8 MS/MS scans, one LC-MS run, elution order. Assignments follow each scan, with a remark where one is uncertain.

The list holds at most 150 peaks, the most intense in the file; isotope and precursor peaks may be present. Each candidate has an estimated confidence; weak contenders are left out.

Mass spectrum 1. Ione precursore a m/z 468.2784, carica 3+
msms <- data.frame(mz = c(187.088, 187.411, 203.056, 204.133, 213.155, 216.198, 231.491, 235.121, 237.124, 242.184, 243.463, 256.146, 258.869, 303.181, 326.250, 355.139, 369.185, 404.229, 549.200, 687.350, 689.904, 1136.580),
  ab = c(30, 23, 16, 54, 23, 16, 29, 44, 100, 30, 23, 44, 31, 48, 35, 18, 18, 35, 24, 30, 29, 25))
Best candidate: KLLVVYPWTQR
Confidence: 0.60
Runners-up: none
Observed mass: 1401.813 Da
Ions assigned: 303.18 y(2) | 404.23 y(3) | 242.18 b(2) | 687.35 y(5)

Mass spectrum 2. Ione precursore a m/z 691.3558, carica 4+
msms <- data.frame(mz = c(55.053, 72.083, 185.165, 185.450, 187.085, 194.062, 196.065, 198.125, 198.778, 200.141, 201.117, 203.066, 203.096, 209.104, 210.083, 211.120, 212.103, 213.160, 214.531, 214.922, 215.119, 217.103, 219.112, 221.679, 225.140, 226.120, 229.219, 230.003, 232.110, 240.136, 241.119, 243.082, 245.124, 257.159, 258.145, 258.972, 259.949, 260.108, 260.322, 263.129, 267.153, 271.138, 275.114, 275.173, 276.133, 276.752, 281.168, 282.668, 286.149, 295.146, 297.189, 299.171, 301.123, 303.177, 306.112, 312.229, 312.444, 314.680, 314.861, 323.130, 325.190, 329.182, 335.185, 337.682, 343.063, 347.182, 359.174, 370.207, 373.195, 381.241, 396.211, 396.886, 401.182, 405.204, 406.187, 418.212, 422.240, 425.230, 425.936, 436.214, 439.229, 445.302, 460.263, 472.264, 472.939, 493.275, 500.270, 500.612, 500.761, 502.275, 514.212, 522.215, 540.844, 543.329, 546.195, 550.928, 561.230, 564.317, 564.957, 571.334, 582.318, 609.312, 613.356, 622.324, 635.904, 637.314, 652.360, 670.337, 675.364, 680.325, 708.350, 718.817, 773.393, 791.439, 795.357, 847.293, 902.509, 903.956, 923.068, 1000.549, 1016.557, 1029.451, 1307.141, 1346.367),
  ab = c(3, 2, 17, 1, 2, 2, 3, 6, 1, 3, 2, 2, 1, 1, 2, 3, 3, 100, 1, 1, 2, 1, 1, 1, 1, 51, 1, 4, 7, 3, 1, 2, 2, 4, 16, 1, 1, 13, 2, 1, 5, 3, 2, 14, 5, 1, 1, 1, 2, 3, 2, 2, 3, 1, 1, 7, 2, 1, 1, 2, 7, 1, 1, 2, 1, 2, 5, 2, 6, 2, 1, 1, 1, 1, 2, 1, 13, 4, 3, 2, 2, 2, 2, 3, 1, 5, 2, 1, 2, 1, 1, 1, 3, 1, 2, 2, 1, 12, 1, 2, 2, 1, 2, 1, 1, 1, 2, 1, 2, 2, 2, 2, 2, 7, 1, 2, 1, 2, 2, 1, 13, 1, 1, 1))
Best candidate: VLVC(cam)VLAHHFGHDFNPQVQAAFQK
Confidence: 0.90
Runners-up: none
Modified residues: carbamidomethylation on C4
Explained intensity: 66%
Bond coverage: 11 of 23
Observed mass: 2761.394 Da
Order taken from the database: V1-L2, L6-N15, V18-Q19, Q23-K24
Ions assigned: 213.16 b(2) | 226.12 int(PQ) | 185.17 a(2) | 258.15 y(2)-NH3 | 275.17 y(2) | 422.24 y(3) | 260.11 int(VC(cam)) | 1016.56 y(9) | 564.32 y(5) | 791.44 y(7) | 232.11 int(VC(cam)-CO) | 325.19 int(PQV) | 312.23 b(3) | 198.13 int(PQ-CO) | 373.20 int(LVC(cam)) | 493.28 y(4) | 276.13 int(FQ) | 359.17 int(VC(cam)V) | 472.26 b(4) | 212.10 int(NP) | 571.33 b(5) | 72.08 imm(V) | 500.27 y(9)-NH3 2+ | 370.21 int(VQAA) | 460.26 y(8) 2+ | 299.17 int(VQA) | 439.23 int(NPQV) | 418.21 int(QAAF) | 209.10 int(AH) | 219.11 int(AF)

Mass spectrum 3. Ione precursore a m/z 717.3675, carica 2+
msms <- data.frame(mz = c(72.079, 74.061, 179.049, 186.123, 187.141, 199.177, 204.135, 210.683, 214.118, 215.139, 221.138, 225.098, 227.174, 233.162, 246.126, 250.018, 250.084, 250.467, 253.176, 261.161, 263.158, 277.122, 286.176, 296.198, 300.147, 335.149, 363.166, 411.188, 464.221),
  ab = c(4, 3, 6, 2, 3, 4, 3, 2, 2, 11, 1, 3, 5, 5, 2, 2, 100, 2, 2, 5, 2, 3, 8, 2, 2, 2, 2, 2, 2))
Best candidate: FLSHC(cam)LLVTLAC(cam)
Confidence: 0.55
Runners-up: none
Observed mass: 1432.720 Da
Ions assigned: 250.08 y(2) | 215.14 int(TL) | 286.18 int(TLA) | 179.05 y(1) | 233.16 a(2) | 261.16 b(2) | 227.17 int(LL) | 72.08 imm(V) | 225.10 int(SH) | 74.06 imm(T) | 363.17 y(3) | 464.22 y(4)

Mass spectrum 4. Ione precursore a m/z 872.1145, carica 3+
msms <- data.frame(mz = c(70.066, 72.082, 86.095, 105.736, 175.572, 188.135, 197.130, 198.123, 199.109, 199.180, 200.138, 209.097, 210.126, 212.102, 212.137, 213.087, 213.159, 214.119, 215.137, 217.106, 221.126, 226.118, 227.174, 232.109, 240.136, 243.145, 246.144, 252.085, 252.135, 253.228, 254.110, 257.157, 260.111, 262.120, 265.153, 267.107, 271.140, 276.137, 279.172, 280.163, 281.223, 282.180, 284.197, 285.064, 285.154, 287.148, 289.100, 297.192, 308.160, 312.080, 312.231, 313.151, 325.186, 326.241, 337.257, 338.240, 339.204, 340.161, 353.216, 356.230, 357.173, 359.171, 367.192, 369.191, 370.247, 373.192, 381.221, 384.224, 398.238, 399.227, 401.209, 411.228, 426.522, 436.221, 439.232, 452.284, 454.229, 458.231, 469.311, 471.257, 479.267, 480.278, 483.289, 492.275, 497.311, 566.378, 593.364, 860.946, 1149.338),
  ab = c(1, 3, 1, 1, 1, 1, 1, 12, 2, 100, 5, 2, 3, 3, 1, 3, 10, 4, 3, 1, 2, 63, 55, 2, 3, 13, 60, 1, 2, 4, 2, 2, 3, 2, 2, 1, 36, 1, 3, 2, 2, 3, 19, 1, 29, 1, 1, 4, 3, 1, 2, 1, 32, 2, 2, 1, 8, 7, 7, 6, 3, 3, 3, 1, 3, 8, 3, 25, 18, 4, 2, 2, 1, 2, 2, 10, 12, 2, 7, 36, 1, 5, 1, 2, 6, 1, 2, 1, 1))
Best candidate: LLGNVLVC(cam)VLAHHFGHDFNPQVQ
Confidence: 0.60
Runners-up: none
Observed mass: 2613.322 Da
Ions assigned: 199.18 a(2) | 226.12 int(PQ) | 246.14 y(2) | 227.17 b(2) | 271.14 int(GNV) | 471.26 y(4) | 325.19 int(PQV) | 285.15 int(LGN) | 384.22 int(LGNV) | 284.20 b(3) | 398.24 b(4) | 454.23 y(4)-NH3 | 198.12 int(PQ-CO) | 213.16 int(VL) | 373.19 int(LVC(cam)) | 469.31 a(5) | 340.16 int(NPQ) | 497.31 b(5) | 480.28 b(5)-NH3 | 214.12 int(NV) | 212.10 int(NP) | 370.25 a(4) | 359.17 int(VC(cam)V) | 72.08 imm(V) | 357.17 y(3)-NH3 | 593.36 b(6)-NH3 | 262.12 int(FN) | 439.23 int(NPQV) | 70.07 imm(P) | 86.10 imm(L/I)

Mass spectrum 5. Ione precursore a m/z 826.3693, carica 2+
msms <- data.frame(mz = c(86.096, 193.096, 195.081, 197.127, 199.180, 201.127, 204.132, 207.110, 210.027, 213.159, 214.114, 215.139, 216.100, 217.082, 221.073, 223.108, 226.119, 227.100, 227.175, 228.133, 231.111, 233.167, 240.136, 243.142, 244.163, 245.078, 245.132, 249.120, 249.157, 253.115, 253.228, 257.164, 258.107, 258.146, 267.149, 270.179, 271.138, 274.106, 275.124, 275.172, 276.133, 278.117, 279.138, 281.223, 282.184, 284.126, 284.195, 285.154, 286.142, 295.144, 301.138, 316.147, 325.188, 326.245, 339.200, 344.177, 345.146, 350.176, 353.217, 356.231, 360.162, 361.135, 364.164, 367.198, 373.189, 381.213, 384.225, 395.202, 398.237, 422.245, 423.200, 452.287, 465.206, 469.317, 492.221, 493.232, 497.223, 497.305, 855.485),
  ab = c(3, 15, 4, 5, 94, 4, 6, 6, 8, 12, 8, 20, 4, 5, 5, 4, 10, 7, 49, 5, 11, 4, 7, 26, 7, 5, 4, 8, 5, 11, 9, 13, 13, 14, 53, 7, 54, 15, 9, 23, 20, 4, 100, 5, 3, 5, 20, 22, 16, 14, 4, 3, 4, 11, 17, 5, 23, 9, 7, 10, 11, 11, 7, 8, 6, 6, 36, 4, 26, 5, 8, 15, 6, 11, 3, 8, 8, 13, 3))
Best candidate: FFQSFGDLSSADAIM(ox)
Confidence: 0.50
Runners-up: none
Observed mass: 1650.724 Da
Ions assigned: 279.14 y(2) | 267.15 a(2) | 215.14 y(2)-CH4SO | 295.14 b(2) | 350.18 y(3) | 423.20 b(3) | 465.21 y(4) | 86.10 imm(L/I) | 492.22 b(4)-H2O

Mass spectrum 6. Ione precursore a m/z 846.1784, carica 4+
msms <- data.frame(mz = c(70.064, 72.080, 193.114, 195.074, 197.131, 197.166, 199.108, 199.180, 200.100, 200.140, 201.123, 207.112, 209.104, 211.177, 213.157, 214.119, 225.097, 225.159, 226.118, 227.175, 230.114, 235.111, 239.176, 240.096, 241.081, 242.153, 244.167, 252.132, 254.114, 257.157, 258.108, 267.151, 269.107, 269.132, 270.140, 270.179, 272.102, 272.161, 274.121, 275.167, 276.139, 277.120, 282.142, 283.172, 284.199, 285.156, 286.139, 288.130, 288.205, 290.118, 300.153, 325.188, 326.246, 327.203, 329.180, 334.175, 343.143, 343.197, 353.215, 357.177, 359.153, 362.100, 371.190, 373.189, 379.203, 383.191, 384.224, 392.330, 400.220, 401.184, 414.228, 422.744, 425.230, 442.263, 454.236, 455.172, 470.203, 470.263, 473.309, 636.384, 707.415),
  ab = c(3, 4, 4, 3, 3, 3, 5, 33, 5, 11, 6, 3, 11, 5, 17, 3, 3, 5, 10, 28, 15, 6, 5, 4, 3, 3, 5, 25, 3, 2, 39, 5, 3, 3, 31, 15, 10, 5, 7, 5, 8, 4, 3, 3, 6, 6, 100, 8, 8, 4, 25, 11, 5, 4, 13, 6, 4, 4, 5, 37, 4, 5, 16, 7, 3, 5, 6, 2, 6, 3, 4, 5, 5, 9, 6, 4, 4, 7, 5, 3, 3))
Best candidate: VADALTQAVAHMDDLPTAMSALSDLHAYK(cam)LR
Confidence: 0.35
Runners-up: none
Observed mass: 3380.684 Da
Ions assigned: 286.14 b(3) | 258.11 int(ADA) | 357.18 b(4) | 329.18 a(4) | 325.19 int(LTQ-H2O) | 288.21 y(2) | 470.26 b(5) | 400.22 int(TQAV) | 362.10 int(MDD) | 422.74 y(6) 2+ | 272.16 int(SAL) | 72.08 imm(V) | 343.20 int(LTQ) | 290.12 int(AMS) | 414.23 y(6)-NH3 2+ | 455.17 int(AHMD) | 707.42 y(5) | 401.18 int(PTAM) | 242.15 int(AVA) | 636.38 y(4) | 70.06 imm(P)

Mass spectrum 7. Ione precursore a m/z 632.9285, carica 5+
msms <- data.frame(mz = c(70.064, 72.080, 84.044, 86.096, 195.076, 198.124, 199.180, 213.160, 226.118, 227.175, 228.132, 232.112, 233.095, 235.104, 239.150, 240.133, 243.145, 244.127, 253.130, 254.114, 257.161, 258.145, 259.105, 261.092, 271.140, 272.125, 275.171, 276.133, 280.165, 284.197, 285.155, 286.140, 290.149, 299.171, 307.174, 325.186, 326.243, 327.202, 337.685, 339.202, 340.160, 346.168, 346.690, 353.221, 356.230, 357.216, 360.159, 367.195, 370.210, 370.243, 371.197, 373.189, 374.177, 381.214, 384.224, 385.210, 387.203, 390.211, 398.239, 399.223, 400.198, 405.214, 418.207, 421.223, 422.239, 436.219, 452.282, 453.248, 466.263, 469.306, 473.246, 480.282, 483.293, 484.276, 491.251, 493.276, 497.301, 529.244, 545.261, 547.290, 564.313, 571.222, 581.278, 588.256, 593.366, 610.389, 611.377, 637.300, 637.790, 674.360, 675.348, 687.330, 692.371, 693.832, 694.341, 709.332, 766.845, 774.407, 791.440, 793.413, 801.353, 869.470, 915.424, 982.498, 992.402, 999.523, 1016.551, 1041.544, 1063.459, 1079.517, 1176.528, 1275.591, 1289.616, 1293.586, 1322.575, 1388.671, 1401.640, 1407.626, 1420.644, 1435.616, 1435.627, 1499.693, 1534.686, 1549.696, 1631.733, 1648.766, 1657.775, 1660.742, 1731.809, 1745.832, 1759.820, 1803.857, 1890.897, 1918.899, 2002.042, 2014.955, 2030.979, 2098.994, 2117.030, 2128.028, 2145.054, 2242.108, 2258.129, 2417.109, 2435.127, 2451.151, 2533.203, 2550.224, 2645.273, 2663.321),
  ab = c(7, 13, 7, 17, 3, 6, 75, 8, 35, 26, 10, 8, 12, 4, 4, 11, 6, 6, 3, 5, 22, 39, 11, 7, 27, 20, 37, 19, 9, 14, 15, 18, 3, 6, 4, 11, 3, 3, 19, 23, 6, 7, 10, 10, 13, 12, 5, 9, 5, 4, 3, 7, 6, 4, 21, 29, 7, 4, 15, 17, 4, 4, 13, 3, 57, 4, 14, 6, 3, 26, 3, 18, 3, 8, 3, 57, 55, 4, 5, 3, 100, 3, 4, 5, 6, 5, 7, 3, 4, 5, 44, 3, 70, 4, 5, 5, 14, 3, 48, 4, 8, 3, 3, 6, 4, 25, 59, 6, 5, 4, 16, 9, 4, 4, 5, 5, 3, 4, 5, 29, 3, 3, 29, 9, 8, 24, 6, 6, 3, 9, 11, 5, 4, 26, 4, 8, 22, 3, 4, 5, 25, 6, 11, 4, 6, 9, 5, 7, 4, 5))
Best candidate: LLGNVLVC(cam)VLAHHFGHDFN(deam)PQVQAAFQK
Confidence: 0.45
Runners-up: LLGNVLVC(cam)VLAHHFGHDFNPQVQAAFQK with an M+1 precursor [0.25]
Observed mass: 3159.606 Da
Ions assigned, assuming the first: 564.31 y(5) | 199.18 a(2) | 692.37 y(6) | 1016.55 y(9) | 493.28 y(4) | 422.24 y(3) | 791.44 y(7) | 675.35 y(6)-NH3 | 258.15 y(2)-NH3 | 275.17 y(2) | 226.12 int(PQ) | 271.14 int(GNV) | 227.18 b(2) | 999.52 y(9)-NH3 | 2145.05 b(19) | 257.16 y(2)-H2O | 384.22 int(LGNV) | 276.13 int(FQ) | 480.28 b(5)-NH3 | 86.10 imm(L/I) | 398.24 b(4) | 285.16 int(LGN) | 284.20 b(3) | 72.08 imm(V) | 418.21 int(QAAF) | 325.19 int(PQV) | 228.13 int(QV) | 346.69 y(6) 2+ | 213.16 int(VL) | 70.06 imm(P) | 373.19 int(LVC(cam)) | 84.04 imm(Q-NH3) | 299.17 int(VQA) | 2435.13 y(21)-NH3 | 2242.11 b(20) | 593.37 b(6)-NH3 | 453.25 int(PQVQ) | 198.12 int(PQ-CO) | 2533.20 y(22)-H2O | 610.39 b(6) | 370.21 int(VQAA) | 2128.03 b(19)-NH3 | 381.21 b(4)-NH3 | 370.24 a(4) | 405.21 y(3)-NH3 | 774.41 y(7)-NH3 | 327.20 int(NVL) | 547.29 y(5)-NH3 | 290.15 int(AAF)

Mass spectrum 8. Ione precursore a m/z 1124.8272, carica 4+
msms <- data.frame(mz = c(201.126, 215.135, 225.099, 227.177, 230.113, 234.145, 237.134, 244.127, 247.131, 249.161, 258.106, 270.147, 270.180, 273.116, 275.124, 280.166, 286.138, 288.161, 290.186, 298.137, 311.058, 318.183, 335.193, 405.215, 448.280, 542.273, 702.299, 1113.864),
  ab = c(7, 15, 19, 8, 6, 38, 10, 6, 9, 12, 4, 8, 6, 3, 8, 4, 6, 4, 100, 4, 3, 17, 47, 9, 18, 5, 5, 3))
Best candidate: (cam)-FLSHC(cam)LLVTLAC(cam)HHPAEFTPAVHASLDKFFSAVSTVLTSK
Confidence: 0.40
Runners-up: none
Observed mass: 4495.280 Da
Ions assigned: 290.19 a(2) | 335.19 y(3) | 234.15 y(2) | 225.10 int(SH) | 448.28 y(4) | 318.18 b(2) | 237.13 int(VH) | 405.22 b(3) | 247.13 int(HH-CO) | 275.12 int(HH) | 227.18 int(LL) | 270.15 int(TPA) | 201.13 int(LS) | 542.27 b(4) | 702.30 b(5)

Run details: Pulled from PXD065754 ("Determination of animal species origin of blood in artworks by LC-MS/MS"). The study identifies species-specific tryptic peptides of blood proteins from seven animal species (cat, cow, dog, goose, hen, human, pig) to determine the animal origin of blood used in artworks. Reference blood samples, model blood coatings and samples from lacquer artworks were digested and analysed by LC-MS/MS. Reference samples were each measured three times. Conditions of this sample: extract: tryptic peptide digest. Digest: trypsin. The peptides were measured on timsTOF HT.